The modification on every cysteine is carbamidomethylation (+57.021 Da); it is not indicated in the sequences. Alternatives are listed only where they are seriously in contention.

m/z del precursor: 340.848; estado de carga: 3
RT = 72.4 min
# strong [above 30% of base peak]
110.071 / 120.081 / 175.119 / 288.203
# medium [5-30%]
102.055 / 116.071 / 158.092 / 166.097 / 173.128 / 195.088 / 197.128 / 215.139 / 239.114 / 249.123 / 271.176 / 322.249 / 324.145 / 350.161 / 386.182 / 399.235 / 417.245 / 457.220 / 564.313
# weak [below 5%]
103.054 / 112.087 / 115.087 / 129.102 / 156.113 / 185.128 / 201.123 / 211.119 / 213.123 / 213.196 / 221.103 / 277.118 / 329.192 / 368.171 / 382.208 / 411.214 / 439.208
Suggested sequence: HTFAFELR
Reliability: 99%
Chemical formula: C48H69N13O12 | Explained intensity: 74% | Source protein: Mast cell carboxypeptidase A (CPA3, P15088) | Protein positions: 373-380 | Precursor neutral mass: 1019.522 Da | Order taken from the database: H1-T2
Ions assigned: 120.081 (imm. F) | 288.203 (y2) | 110.071 (imm. H) | 175.119 (y1) | 239.114 (b2) | 417.245 (y3) | 158.092 (y1-NH3) | 399.235 (y3-H2O) | 386.182 (b3) | 457.220 (b4) | 271.176 (y2-NH3) | 564.313 (y4) | 102.055 (imm. E) | 249.123 (int(TF)) | 368.171 (b3-H2O) | 221.103 (b2-H2O) | 439.208 (b4-H2O) | 211.119 (a2) | 277.118 (int(FE)) | 112.087 (imm. R-NH3)

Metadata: Species: Homo sapiens. Sample details: material: breast tumour tissue (FFPE) spiked with super-SILAC mix. The protein sample was treated with trypsin for digestion. Precursors were fragmented using HCD.